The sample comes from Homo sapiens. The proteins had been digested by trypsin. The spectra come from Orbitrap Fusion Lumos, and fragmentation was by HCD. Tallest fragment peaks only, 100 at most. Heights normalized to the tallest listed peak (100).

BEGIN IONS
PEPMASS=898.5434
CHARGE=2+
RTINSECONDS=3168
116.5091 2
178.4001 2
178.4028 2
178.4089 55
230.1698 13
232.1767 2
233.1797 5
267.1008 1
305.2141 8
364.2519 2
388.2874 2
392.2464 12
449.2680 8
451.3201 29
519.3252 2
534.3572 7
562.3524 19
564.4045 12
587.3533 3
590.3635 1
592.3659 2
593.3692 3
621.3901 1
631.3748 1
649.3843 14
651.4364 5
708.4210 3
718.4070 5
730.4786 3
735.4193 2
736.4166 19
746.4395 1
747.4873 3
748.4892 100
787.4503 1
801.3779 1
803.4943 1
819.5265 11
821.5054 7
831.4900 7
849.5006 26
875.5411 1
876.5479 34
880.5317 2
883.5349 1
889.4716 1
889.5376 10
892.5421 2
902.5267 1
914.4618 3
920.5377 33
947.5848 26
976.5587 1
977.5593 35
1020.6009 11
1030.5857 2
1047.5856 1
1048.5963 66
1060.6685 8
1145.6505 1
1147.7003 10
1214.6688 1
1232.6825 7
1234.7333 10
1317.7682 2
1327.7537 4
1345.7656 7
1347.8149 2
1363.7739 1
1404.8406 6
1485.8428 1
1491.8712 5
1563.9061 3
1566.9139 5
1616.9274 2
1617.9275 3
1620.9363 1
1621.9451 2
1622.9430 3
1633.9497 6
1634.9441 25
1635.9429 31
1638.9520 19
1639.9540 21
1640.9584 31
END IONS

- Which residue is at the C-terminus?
  That is lysine (K).

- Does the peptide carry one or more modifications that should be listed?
  Yes, modified as follows: a TMTpro tag on the N-terminus and a TMTpro tag on K13.

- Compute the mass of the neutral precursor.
  With 1.00728 as the proton mass, (m/z − 1.00728) × 2 = 1795.072 Da.

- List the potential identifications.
  (+304.21)-SGLSSLAGAPSLK(+304.21)
Assignment confidence: very high

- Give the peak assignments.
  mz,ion
305.2141,whole tag
364.2519,a1
392.2464,b1
449.2680,b2
451.3201,y1
534.3572,a3
562.3524,b3
564.4045,y2
621.3901,a4
631.3748,b4-H2O
649.3843,b4
651.4364,y3
708.4210,a5
718.4070,b5-H2O
730.4786,y4-H2O
736.4166,b5
748.4892,y4
819.5265,y5
821.5054,a6
831.4900,b6-H2O
849.5006,b6
876.5479,y6
889.5376,p-H2O++
892.5421,a7
902.5267,b7-H2O
920.5377,b7
947.5848,y7
977.5593,b8
1020.6009,a9
1030.5857,b9-H2O
1048.5963,b9
1060.6685,y8
1145.6505,b10
1147.7003,y9
1214.6688,b11-H2O
1232.6825,b11
1234.7333,y10
1317.7682,a12
1327.7537,b12-H2O
1345.7656,b12
1347.8149,y11
1404.8406,y12

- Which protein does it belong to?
  Centrosomal protein 43 (CEP43, O95684), residues 291 to 303.